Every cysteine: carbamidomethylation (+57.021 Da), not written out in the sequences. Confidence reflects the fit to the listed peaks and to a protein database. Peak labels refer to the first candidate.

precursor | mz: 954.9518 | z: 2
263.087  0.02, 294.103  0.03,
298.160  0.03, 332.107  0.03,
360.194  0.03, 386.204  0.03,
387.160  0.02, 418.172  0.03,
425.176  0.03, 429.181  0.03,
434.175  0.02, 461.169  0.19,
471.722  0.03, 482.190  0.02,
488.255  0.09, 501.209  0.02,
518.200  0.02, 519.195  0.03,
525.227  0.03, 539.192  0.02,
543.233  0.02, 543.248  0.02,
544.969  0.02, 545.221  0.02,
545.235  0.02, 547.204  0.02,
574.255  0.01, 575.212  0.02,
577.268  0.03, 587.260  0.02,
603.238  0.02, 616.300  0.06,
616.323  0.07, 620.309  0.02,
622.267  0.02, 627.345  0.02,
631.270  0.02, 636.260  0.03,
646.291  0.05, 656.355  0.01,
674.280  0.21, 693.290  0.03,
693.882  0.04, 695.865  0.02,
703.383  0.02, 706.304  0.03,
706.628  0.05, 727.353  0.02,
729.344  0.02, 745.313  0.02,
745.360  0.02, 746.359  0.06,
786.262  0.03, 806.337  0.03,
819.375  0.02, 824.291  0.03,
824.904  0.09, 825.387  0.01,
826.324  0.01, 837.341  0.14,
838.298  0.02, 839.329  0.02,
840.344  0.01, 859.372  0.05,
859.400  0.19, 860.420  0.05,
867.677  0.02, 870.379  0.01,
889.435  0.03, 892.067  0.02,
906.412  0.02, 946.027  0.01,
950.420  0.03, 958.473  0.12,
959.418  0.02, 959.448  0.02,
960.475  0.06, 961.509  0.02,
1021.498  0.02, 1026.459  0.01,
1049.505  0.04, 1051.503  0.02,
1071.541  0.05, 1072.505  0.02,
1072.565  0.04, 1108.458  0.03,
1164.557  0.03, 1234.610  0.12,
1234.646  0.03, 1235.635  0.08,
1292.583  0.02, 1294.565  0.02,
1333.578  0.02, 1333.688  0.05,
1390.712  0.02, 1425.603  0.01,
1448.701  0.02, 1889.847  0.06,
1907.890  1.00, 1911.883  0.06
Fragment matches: 360.19 [y3 +NAR], 488.26 [y4 +Q], 616.32 [y5 +Q], 745.36 [y6 +E], 859.40 [y7 +N], 958.47 [y8 +V], 1071.54 [y9 +L], 1234.61 [y10 +Y], 1333.69 [y11 +V], 1390.71 [y12 +G], 695.87 [y12^2], 461.17 [b4], 518.20 [b5 +G], 575.21 [b6 +G], 674.28 [b7 +V], 837.34 [b8 +Y], 950.42 [b9 +L], 1049.51 [b10 +V], 1292.58 [b12 +NE], 727.35 [y6-18], 1021.50 [a10], 1907.89 [p], 746.36 [y6 13C]
Peptide matches:
1. MEAEGGVYLVNEQQNAR with an M+1 precursor, 0.90
Bonds covered: 11 of 16
Neutral mass: 1907.889 Da (M+1 peak)

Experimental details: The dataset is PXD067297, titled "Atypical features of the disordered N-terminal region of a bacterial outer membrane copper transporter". Organism: Caulobacter vibrioides NA1000. Conditions of this sample: strain: NA1000; medium: PYE. The proteins were cleaved with trypsin. The spectra were recorded on timsTOF Pro.